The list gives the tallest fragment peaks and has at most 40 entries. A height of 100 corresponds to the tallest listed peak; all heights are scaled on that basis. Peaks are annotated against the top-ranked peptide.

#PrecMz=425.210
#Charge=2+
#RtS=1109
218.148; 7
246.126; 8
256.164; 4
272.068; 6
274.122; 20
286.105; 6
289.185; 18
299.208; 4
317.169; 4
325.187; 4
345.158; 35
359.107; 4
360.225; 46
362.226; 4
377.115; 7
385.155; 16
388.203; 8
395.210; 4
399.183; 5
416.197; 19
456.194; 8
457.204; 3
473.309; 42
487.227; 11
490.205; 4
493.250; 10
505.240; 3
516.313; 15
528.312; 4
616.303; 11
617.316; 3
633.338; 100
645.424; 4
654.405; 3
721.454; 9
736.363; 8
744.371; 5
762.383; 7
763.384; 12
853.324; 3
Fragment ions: 218.148 is y2+ +AK, 289.185 is y3+ +A, 360.225 is y4+ +A, 473.309 is y5+ +L, 633.338 is y6+ +C[Carbamidomethyl], 317.169 is y6++, 762.383 is y7+ +E, 377.115 is b3+ +SEC[Carbamidomethyl], 490.205 is b4+ +L, 616.303 is y6-NH3+, 744.371 is y7-H2O+, 359.107 is b3-H2O+, 416.197 is prec-H2O++, 246.126 is internal-C[Carbamidomethyl]L-CO, 256.164 is internal-LAA, 274.122 is internal-C[Carbamidomethyl]L, 345.158 is internal-C[Carbamidomethyl]LA
Top hit: SEC[Carbamidomethyl]LAAAK (prob. 99%)
Intensity explained: 69% | Bonds covered: 6 of 7 | Organism: Flavobacterium johnsoniae | Neutral mass: 848.405 Da | Order not shown by the fragments: A7-K8

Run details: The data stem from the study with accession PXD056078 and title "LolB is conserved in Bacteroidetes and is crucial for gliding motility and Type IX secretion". The specimen is from Flavobacterium johnsoniae. enzyme=trypsin. Mass spectrometer used: timsTOF Pro.